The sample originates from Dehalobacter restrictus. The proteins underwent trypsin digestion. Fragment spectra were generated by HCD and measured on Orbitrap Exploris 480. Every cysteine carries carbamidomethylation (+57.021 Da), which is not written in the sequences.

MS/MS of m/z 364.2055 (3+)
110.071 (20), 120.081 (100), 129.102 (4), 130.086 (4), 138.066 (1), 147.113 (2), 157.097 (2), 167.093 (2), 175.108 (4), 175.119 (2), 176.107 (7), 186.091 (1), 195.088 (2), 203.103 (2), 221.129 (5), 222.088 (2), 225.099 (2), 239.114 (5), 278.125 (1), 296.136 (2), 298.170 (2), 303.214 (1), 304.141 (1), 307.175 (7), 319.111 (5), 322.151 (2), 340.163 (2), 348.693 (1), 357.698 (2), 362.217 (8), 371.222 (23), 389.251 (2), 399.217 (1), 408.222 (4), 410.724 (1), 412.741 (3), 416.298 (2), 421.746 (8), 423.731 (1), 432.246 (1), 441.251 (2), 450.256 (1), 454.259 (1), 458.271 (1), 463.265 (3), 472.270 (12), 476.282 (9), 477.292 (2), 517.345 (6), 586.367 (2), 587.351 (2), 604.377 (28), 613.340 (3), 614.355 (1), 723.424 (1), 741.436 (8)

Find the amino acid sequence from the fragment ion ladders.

The precursor sits at m/z 364.2055 with charge 3+, so the neutral mass is 1089.595 Da.

y series read C-terminus first; origin at water plus a proton (19.018):
y1 147.113: +128.095 = K
y2 303.214: +156.101 = R
y3 416.298: +113.084 = L/I
y4 517.345: +101.047 = T
y5 604.377: +87.032 = S
y6 741.436: +137.059 = H
Last y ion to MH+: 349.17 = unidentified residues

That gives <gap 349.17>HSTLRK; these steps do not settle the rest. Each L may be isoleucine.

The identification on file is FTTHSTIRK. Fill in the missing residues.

FTT accounts for the 349.17 gap (calc. 349.164).
The peptide's calculated mass is 1089.593 Da.

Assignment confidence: 99%
Peak assignments: 110.071 = Imm-H | 120.081 = Imm-F | 129.102 = y(1)-H2O | 130.086 = y(1)-NH3 | 147.113 = y(1) | 175.108 = internal-TT-CO | 203.103 = internal-TT | 221.129 = a(2) | 225.099 = internal-HS | 239.114 = internal-TH | 303.214 = y(2) | 322.151 = internal-TTH-H2O | 340.163 = internal-TTH | 362.217 = y(6)-H2O++ | 371.222 = y(6)++ | 412.741 = y(7)-H2O++ | 416.298 = y(3) | 421.746 = y(7)++ | 458.271 = internal-STIR | 463.265 = y(8)-H2O++ | 472.270 = y(8)++ | 517.345 = y(4) | 586.367 = y(5)-H2O | 587.351 = y(5)-NH3 | 604.377 = y(5) | 723.424 = y(6)-H2O | 741.436 = y(6)